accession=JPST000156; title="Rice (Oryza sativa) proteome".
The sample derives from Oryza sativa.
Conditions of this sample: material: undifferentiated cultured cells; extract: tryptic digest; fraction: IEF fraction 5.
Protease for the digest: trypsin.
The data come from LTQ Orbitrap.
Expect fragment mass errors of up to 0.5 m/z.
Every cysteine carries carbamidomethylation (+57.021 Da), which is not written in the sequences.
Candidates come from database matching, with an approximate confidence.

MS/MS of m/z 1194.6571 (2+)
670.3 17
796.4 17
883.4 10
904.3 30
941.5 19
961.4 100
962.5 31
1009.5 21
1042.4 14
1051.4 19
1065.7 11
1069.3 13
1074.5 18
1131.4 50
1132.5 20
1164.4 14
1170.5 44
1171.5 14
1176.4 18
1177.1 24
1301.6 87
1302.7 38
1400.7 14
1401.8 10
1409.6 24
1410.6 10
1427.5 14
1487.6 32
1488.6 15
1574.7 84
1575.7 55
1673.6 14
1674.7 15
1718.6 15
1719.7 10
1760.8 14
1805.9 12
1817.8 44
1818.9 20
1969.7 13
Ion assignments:
- y9, 961.4
- y13, 1301.6
- y16, 1574.7
- y16 M+1, 1575.7
- y11, 1131.4
- y19, 1817.8
- y13 M+1, 1302.7
- y15, 1487.6
- y9 M+1, 962.5
- y8, 904.3
- y21++, 1009.5
- y11 M+1, 1132.5
- y19 M+1, 1818.9
- y10, 1074.5
- b9-H2O, 796.4
- y6, 670.3
- y15 M+1, 1488.6
- y14, 1400.7
- y18, 1760.8
- b20, 1805.9
- y14 M+1, 1401.8
- b10-H2O, 883.4
Peptide matches:
- GSIISLGSVSSVIGGLGPHSYTATK: 99%
Formula: C105H174N28O35
Precursor error: +12.6 ppm
Bonds covered: 13 of 24
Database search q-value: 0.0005
Order not fixed by the main ion series: G1-I4, S5-L6, S8-V9, I13-G14, P18-H19, Y21-K25